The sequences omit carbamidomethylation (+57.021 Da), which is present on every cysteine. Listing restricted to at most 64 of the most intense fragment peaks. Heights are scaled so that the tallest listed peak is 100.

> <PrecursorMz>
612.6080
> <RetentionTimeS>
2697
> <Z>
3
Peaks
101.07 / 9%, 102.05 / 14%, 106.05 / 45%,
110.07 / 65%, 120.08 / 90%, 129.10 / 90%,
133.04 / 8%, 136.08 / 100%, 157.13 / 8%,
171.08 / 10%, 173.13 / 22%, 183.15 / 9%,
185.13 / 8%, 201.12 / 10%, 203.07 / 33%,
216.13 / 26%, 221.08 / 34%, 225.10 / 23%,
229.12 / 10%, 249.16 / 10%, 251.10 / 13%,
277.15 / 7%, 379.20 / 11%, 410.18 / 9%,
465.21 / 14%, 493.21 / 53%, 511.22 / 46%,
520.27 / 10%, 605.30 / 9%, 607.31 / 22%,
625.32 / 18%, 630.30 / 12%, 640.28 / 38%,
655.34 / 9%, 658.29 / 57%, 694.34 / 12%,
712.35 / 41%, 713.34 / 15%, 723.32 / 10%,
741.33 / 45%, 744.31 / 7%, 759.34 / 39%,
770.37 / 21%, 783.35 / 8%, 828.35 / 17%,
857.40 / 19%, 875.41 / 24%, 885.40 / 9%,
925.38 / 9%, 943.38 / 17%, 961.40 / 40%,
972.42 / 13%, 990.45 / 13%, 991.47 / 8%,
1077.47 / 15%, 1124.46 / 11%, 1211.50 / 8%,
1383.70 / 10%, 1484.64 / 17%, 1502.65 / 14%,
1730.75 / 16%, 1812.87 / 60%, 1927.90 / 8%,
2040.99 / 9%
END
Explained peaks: y1 +S (106.05), y2 +D (221.08), y5 +KYL (625.32), y6 +S (712.35), y7 +Y (875.41), y9 +SD (1077.47), b2 +HS (225.10), b4 +QG (410.18), b5 +T (511.22), b6 +F (658.29), b7 +T (759.34), b9 +SD (961.40), b10 +Y (1124.46), b11 +S (1211.50), b13 +KY (1502.65), b15 +LD (1730.75), y2-H2O (203.07), y5-H2O (607.31), y6-H2O (694.34), y7-H2O (857.40), y8-H2O (972.42), b5-H2O (493.21), b6-H2O (640.28), b7-H2O (741.33), b9-H2O (943.38), b13-H2O (1484.64), a6 (630.30), int LD-CO (201.12), int SK (216.13), int LD (229.12), int YL-CO (249.16), int YS (251.10), int YL (277.15), int YSK (379.20), int KYLD (520.27), imm(Q) (101.07), imm(H) (110.07), imm(F) (120.08), imm(Y) (136.08)
Matches: {"HSQGTFTSDYSKYLDS": "99%"}
Modifications: none; Mass error: +0.7 ppm; Matched intensity: 73%; Backbone bonds with an ion: 11 of 15; From protein: Pro-glucagon (Gcg, P55095); Position in protein: 53-68; Stretches of unproven order: H1-S2, Q3-G4, S8-D9, K12-Y13

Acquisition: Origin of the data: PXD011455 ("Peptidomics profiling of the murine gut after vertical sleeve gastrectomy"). The sample under study is from Mus musculus. Sample details: extract: 80% acetonitrile supernatant, HLB solid phase extraction, reduced and alkylated peptides. No protease step here; the peptides were measured undigested. The experiment used Q Exactive as its mass spectrometer.